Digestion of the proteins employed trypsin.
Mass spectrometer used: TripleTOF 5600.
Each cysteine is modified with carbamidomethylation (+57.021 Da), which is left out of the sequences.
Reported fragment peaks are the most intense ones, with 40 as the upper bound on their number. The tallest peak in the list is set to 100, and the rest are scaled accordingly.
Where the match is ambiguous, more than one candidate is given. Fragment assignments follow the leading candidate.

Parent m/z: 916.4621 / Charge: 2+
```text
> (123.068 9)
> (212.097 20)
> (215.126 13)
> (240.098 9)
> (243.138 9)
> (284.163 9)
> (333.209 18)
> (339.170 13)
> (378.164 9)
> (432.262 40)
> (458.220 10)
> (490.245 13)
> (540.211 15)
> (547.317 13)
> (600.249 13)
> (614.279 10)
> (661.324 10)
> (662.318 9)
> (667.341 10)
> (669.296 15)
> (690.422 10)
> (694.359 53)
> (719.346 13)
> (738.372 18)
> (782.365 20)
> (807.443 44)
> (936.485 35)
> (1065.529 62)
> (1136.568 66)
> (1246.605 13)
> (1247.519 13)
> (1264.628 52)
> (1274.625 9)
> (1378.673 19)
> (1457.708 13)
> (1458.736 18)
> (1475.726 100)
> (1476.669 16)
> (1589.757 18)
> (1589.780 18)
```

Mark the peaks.
y4 432.262; y6 694.359; y7 807.443; y8 936.485; y9 1065.529; y10 1136.568; y11 1264.628; y12 1378.673; y13 1475.726; y13(2+) 738.372; y14 1589.757; b2 243.138; y13-H2O 1457.708; b3-H2O 339.170

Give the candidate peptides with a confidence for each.
EINPNQAEEIFDVASR
Reliability: confident
Also possible: none